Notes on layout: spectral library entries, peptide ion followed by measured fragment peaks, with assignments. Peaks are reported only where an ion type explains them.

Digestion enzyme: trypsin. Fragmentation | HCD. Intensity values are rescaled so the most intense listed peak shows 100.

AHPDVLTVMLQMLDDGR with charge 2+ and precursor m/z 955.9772
{110.071, 4} (immonium H)
{173.129, 8} (internal-TV-CO)
{175.120, 5} (y1)
{181.108, 22} (a2)
{201.123, 4} (internal-TV)
{209.103, 100} (b2)
{213.087, 17} (internal-PD)
{232.141, 22} (y2)
{312.156, 23} (internal-PDV)
{347.170, 15} (y3)
{421.184, 6} (b4)
{425.239, 5} (internal-PDVL)
{462.199, 6} (y4)
{520.253, 10} (b5)
{625.357, 6} (internal-PDVLTV)
{633.336, 7} (b6)
{706.318, 9} (y6)
{716.374, 5} (b7-H2O)
{817.357, 5} (y7-NH3)
{833.461, 7} (b8)
{834.384, 11} (y7)
{911.468, 5} (y16-H2O++)
{947.472, 14} (y8)
{1078.505, 34} (y9)
{1177.583, 21} (y10)
{1278.628, 33} (y11)
{1391.712, 24} (y12)
{1490.787, 10} (y13)
{1605.788, 6} (y14)
{1702.862, 90} (y15)
Posterior probability: 0.99

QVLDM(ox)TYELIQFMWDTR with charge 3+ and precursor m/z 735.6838
{120.080, 46} (immonium F)
{136.075, 57} (immonium Y)
{199.180, 20} (internal-LI-CO)
{227.175, 35} (internal-LI)
{228.134, 15} (b2)
{276.166, 58} (y2)
{577.276, 30} (y4)
{708.320, 52} (y5)
{855.382, 100} (y6)
{966.421, 24} (y7-NH3)
{983.441, 93} (y7)
{996.438, 39} (b8)
{1109.524, 29} (b9)
Posterior probability: 0.99